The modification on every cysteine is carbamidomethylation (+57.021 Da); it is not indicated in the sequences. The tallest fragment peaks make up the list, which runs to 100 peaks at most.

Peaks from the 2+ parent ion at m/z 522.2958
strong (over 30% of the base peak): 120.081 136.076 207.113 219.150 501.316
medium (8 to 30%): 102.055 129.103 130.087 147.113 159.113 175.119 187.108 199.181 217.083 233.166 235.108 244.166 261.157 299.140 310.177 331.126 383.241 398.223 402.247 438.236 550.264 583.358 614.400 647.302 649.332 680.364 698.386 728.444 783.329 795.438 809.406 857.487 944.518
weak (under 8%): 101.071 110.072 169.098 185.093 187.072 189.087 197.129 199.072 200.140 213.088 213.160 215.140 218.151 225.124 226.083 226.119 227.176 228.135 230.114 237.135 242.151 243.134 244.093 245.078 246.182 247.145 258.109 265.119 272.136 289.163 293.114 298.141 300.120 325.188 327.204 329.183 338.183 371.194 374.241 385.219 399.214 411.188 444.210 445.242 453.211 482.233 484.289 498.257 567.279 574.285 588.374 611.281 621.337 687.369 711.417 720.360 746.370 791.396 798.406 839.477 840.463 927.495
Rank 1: VSENIVLNR
ID confidence: 99%
Alternative assignments: -
Chemical formula: C44H78N14O15; Calculated monoisotopic mass: 1042.5771 Da; Bond coverage: 8 of 8; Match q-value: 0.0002; Protein's organism: Fusobacterium nucleatum
Ion assignments:
102.055,imm. E
159.113,a2+
169.098,b2-H2O+
175.119,y1+
187.108,b2+
272.136,y2-NH3+
289.163,y2+
298.141,b3-H2O+
327.204,int NIV
331.126,int SEN
385.219,y3-NH3+
402.247,y3+
444.210,int SENI
484.289,y4-NH3+
501.316,y4+
614.400,y5+
711.417,y6-NH3+
728.444,y6+
839.477,y7-H2O+
840.463,y7-NH3+
857.487,y7+
927.495,y8-NH3+
944.518,y8+
Another precursor seems to contribute: AYELEGAYK (2+, m/z 522.26): y1+ 147.113, b2+ 235.108, y2+ 310.177, y4+ 438.236, y5+ 567.279, y6+ 680.364, y7+ 809.406

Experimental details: The biological material was derived from Fusobacterium nucleatum subsp. nucleatum ATCC 23726. Sample conditions: strain: ATCC 23726; material: cells; genome: NZ_CP028109.1. The protease used was trypsin. Run on Orbitrap Fusion, fragmented with HCD.